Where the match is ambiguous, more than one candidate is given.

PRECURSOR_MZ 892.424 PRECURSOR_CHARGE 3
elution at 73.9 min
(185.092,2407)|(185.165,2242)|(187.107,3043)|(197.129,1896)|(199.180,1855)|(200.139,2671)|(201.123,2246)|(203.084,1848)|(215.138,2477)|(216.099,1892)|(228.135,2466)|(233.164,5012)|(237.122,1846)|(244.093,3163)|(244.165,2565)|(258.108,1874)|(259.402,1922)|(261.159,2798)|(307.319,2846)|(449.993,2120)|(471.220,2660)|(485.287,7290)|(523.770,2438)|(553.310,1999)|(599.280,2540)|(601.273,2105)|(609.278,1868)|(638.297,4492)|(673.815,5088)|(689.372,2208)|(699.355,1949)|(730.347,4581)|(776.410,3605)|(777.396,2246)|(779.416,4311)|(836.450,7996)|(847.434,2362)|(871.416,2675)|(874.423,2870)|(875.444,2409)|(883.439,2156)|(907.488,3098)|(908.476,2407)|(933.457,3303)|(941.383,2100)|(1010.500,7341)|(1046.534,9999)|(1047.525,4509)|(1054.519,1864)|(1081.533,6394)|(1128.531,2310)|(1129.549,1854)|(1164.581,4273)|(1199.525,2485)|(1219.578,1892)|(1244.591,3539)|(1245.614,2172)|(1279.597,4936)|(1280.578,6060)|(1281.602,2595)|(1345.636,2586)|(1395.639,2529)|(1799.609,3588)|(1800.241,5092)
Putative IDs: {"ADVNAQSSTGNTALTYACAGGYVDVVK": 0.90}
Calculated mass: 2674.2545 Da
Source protein: Ankyrin repeat domain-containing protein 17 (ANKRD17, O75179)
Position in protein: 325-351
Species: Homo sapiens
Peak identities: y8 = 836.450; y10 = 1010.500; y11 = 1081.533; y7 = 779.416; y12 = 1244.591; y9 = 907.488; b5 = 471.220; y13 = 1345.636; b6 = 599.280; b13-H2O = 1199.525; y23-H2O++ = 1129.549

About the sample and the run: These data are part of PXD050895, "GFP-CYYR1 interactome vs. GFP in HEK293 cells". Organism(s): Homo sapiens. Sample details: strain: HEK293; material: cell lysate; extract: GFP-Trap affinity pull-down. Enzymatic digestion was performed using trypsin. Peptides were fragmented with HCD and the spectra were recorded on Q Exactive HF-X.